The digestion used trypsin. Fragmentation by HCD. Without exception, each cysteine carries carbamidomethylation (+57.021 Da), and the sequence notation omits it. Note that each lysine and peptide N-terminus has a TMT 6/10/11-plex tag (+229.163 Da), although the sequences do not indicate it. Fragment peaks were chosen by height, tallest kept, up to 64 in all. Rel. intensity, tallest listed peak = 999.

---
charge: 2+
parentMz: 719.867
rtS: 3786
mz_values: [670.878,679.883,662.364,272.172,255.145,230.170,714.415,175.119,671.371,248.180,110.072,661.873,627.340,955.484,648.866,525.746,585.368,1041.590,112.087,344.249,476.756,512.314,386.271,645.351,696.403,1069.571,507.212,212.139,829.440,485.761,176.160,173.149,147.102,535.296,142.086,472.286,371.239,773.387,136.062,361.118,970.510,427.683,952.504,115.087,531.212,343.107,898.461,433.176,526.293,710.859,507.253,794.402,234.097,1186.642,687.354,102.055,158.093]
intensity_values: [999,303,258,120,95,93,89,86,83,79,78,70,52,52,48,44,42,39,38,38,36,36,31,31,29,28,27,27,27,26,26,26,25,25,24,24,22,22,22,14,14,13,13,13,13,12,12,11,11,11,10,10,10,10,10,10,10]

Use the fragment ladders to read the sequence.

The precursor, m/z 719.867 with charge state 2+, has neutral mass 1437.719 Da.

Starting from water plus a proton (19.018), the y series reads from the C-terminus:
y1 175.119: +156.101 = R
y2 272.172: +97.053 = P
y3 371.239: +99.067 = V
y4 472.286: +101.047 = T
y5 585.368: +113.082 = L/I
y6 714.415: +129.047 = E
y7 829.440: +115.025 = D
The last y ion falls 609.29 short of MH+, which corresponds to unidentified residues

Combined: [609.29 Da]DELTVPR. These steps give only the mass of each gap. L stands for leucine or isoleucine, which have the same mass.

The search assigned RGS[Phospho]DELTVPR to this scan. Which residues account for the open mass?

The gap of 609.29 is [TMT6plex]-RGS[Phospho], calculated 609.284.
The peptide's calculated mass is 1437.718 Da.

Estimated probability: 0.99
Explained peaks:
m/z 102.055: immonium E
m/z 112.087: immonium R-NH3
m/z 158.093: y1-NH3
m/z 175.119: y1
m/z 230.170: tag ion
m/z 255.145: y2-NH3
m/z 272.172: y2
m/z 371.239: y3
m/z 386.271: b1
m/z 427.683: b5++
m/z 472.286: y4
m/z 485.761: b7-H3PO4++
m/z 512.314: b3-H3PO4
m/z 525.746: b7-H2O++
m/z 535.296: b8-H3PO4++
m/z 585.368: y5
m/z 627.340: b4-H3PO4
m/z 670.878: p-H3PO4++
m/z 696.403: y6-H2O
m/z 710.859: p-H2O++
m/z 714.415: y6
m/z 829.440: y7
m/z 898.461: y8-H3PO4
m/z 955.484: y9-H3PO4
m/z 970.510: b7-H3PO4